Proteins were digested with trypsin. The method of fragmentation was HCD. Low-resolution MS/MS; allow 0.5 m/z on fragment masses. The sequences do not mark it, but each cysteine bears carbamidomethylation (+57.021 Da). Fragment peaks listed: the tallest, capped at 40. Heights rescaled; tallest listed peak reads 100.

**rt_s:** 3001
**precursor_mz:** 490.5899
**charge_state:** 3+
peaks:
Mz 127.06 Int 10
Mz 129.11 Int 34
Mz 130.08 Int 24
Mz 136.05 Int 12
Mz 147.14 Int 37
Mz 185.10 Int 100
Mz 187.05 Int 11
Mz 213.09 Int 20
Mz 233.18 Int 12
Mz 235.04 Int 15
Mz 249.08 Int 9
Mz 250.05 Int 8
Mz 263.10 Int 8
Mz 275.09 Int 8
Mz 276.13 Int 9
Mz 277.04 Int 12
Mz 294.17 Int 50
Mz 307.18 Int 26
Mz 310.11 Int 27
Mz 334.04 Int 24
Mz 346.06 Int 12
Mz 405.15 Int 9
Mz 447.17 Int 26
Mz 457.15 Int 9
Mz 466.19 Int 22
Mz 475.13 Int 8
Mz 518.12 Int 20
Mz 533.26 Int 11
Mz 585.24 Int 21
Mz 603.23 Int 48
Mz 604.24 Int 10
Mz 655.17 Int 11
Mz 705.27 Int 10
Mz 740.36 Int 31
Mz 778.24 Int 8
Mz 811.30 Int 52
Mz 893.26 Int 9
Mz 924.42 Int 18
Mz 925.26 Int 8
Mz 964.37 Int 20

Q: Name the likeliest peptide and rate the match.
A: LVADFIAHHGDFK (high)

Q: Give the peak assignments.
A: y1 +K at 147.14 | y2 +F at 294.17 | y4 +GD at 466.19 | y5 +H at 603.23 | y6 +H at 740.36 | y7 +A at 811.30 | y8 +I at 924.42 | b2 +LV at 213.09 | y1-18 at 129.11 | y2-18 at 276.13 | y2-17 at 277.04 | a2 at 185.10 | y5 isotope at 604.24 | y8 isotope at 925.26

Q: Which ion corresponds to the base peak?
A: m/z 185.10 represents a2, namely the first 2 residues (LV), charge 1+, minus CO.